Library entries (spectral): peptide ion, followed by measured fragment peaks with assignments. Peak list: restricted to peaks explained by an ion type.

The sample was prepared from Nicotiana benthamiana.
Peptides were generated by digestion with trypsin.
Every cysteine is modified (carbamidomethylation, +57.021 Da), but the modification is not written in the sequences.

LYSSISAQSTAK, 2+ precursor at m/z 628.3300
249.157 <24> [a2]
277.152 <10> [b2]
319.197 <2> [y3]
433.206 <14> [b4-H2O]
481.255 <2> [y10-H2O^2]
534.291 <6> [y5]
563.281 <2> [y11-NH3^2]
571.785 <2> [y11^2]
605.331 <5> [y6]
692.355 <78> [y7]
805.442 <23> [y8]
874.460 <4> [y9-H2O]
892.471 <22> [y9]
919.443 <4> [b9-H2O]
961.492 <2> [y10-H2O]
979.504 <100> [y10]
1142.570 <5> [y11]
Est. probability: 99%